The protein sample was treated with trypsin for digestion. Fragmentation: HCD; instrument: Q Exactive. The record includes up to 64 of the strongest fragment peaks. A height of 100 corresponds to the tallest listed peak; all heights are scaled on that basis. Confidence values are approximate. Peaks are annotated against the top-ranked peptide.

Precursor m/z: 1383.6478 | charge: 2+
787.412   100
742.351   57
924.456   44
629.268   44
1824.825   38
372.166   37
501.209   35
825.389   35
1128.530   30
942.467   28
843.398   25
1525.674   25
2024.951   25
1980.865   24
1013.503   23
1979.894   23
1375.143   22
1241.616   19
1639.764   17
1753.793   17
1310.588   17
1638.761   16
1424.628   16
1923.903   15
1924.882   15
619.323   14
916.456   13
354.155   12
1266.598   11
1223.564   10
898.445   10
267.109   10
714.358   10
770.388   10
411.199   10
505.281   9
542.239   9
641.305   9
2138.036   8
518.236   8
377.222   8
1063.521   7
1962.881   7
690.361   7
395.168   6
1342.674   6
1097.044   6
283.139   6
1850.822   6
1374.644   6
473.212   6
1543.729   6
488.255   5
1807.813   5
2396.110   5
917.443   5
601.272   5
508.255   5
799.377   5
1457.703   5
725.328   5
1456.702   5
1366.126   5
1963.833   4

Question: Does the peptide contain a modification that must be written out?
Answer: Yes (carbamidomethylation on C15).

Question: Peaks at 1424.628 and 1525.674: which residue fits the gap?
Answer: Taking the difference yields 101.046, in agreement with threonine (T), residue mass 101.048.

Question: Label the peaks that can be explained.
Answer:
m/z 377.222: y3
m/z 505.281: y4
m/z 619.323: y5
m/z 690.361: y6
m/z 787.412: y7
m/z 916.456: y8
m/z 1063.521: y9
m/z 1223.564: y10
m/z 1310.588: y11
m/z 1424.628: y12
m/z 1525.674: y13
m/z 1638.761: y14
m/z 1753.793: y15
m/z 1824.825: y16
m/z 1923.903: y17
m/z 2024.951: y18
m/z 2138.036: y19
m/z 1266.598: y22 2+
m/z 372.166: b3
m/z 501.209: b4
m/z 629.268: b5
m/z 742.351: b6
m/z 843.398: b7
m/z 942.467: b8
m/z 1013.503: b9
m/z 1128.530: b10
m/z 1241.616: b11
m/z 1342.674: b12
m/z 1456.702: b13
m/z 1543.729: b14
m/z 1850.822: b16
m/z 1979.894: b17
m/z 488.255: y4-NH3
m/z 770.388: y7-NH3
m/z 898.445: y8-H2O
m/z 1807.813: y16-NH3
m/z 354.155: b3-H2O
m/z 725.328: b6-NH3
m/z 825.389: b7-H2O
m/z 924.456: b8-H2O
m/z 473.212: a4
m/z 601.272: a5
m/z 714.358: a6
m/z 1374.644: precursor-H2O 2+
m/z 1375.143: precursor-NH3 2+
m/z 267.109: int(HE)
m/z 283.139: int(PAN)
m/z 395.168: int(HEQ)
m/z 411.199: int(PANQ)
m/z 508.255: int(HEQL)
m/z 542.239: int(PANQM)
m/z 641.305: int(PANQMV)
m/z 1457.703: b13 isotope
m/z 1639.764: y14 isotope

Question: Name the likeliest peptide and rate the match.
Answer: AYHEQLTVADITNSC(+57.02)FEPANQMVK [99%]

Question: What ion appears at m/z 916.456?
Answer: That peak, m/z 916.456, is y8: the last 8 residues (EPANQMVK), charge 1+.

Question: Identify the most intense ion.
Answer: m/z: 787.412 | Ion: y7 | Description: the last 7 residues (PANQMVK), charge 1+

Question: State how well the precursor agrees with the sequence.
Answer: m/z (calc) = 1383.6467; error = +0.8 ppm.